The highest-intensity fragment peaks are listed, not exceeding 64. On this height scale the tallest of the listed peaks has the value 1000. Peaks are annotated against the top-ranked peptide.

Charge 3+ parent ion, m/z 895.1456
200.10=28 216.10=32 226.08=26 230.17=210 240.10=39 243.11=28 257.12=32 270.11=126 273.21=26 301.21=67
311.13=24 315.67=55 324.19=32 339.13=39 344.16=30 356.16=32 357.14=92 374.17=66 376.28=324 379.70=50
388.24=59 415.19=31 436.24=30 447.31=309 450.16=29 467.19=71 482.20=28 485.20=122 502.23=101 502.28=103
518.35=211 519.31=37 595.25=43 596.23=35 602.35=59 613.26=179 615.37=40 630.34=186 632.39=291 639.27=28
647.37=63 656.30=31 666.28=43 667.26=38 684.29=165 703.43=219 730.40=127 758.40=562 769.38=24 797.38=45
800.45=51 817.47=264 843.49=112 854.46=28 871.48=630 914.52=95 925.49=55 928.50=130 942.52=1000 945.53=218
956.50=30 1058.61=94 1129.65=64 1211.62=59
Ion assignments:
- 376.28: y1 +K[TMT6plex]
- 447.31: y2 +A
- 518.35: y3 +A
- 632.39: y4 +N
- 703.43: y5 +A
- 817.47: y6 +N
- 945.53: y7 +Q
- 1058.61: y8 +I
- 1129.65: y9 +A
- 301.21: b1 +[TMT6plex]-A
- 388.24: b2 +S
- 502.28: b3 +N
- 630.34: b4 +Q
- 758.40: b5 +Q
- 871.48: b6 +L
- 942.52: b7 +A
- 1211.62: b10 +PGD
- 615.37: y4-NH3
- 800.45: y6-NH3
- 928.50: y7-NH3
- 854.46: b6-NH3
- 925.49: b7-NH3
- 273.21: a1
- 602.35: a4
- 730.40: a5
- 843.49: a6
- 914.52: a7
- 200.10: int QA
- 216.10: int SQ
- 243.11: int NQ
- 257.12: int QQ
- 270.11: int PGD
- 344.16: int SQQ
- 357.14: int PGDS
- 415.19: int SQQA
- 485.20: int PGDSQ
- 613.26: int PGDSQQ
- 230.17: intact tag
Sequences that fit:
1) [TMT6plex]-ASNQQLAPGDSQQAIQNANAAK[TMT6plex] (prob. 0.99)
Elemental formula: C106[13C]8H189N33[15N]2O39
Cleavages seen: 17 of 21
Protein: Forkhead box protein O (foxo, Q95V55)
Location: 65-86
Organism: Drosophila melanogaster
Stretches of unproven order: P8-D10, S11-Q13

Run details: Sample source (organism): Drosophila melanogaster. Sample details: run type: fraction series; strain: w1118; material: thorax (skeletal muscle), male; mixed conditions: age 1 week and 8 weeks; fraction: 10. The proteins were cleaved with trypsin. Acquisition details: instrument Orbitrap Fusion, fragmentation HCD.